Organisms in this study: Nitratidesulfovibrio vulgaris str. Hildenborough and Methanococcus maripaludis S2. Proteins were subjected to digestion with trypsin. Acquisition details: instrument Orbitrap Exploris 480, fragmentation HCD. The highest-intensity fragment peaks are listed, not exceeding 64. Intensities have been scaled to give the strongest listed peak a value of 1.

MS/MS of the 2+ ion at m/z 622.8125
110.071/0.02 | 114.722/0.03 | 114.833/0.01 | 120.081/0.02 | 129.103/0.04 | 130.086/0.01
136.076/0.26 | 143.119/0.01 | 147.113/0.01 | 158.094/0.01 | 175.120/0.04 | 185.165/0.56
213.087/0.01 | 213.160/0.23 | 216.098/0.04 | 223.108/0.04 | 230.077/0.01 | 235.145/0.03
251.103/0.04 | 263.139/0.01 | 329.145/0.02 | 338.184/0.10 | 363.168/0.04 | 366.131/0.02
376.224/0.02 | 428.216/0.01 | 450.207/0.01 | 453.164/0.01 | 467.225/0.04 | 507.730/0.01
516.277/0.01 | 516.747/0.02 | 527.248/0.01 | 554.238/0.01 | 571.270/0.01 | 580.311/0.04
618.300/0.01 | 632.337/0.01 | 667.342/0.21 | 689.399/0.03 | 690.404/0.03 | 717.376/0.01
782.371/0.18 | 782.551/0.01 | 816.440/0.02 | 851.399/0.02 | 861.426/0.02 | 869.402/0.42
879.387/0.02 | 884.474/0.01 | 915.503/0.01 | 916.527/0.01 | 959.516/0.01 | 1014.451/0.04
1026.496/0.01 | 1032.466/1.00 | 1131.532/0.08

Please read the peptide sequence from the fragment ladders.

The precursor, m/z 622.8125 with charge state 2+, has neutral mass 1243.610 Da.

Reading the y ions from the C-terminus, with water plus a proton (19.018) as the start:
y1 175.120: +156.102 = R
y2 338.184: +163.064 = Y
y3 467.225: +129.041 = E
y4 580.311: +113.086 = L/I
y5 667.342: +87.031 = S
y6 782.371: +115.029 = D
y7 869.402: +87.031 = S
y8 1032.466: +163.064 = Y
y9 1131.532: +99.066 = V
From: last y ion; to: whole peptide (MH+); difference: 113.09 = L/I

b ladder, starting at 1.007 for a proton, read from the N-terminus:
b2 213.160: +212.153 = maybe L/I + V; order not shown
b3 376.224: +163.064 = Y

The peptide LVYSDSIEYR is the match, with a theoretical mass of 1243.608 Da. Note that the steps do not separate L from I.

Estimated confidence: 0.99
Peak identities:
ion	m/z
y8	1032.47
a2	185.17
y7	869.40
Imm-Y	136.08
b2	213.16
y5	667.34
y6	782.37
y2	338.18
y9	1131.53
internal YS	251.10
y4	580.31
internal YS-28	223.11
y1	175.12
y8-18	1014.45
y3	467.23
internal VY-28	235.15
y7-18	851.40
b3	376.22
internal YSD	366.13
internal YSDS	453.16
y8-18^2+	507.73
internal VY	263.14
y1-17	158.09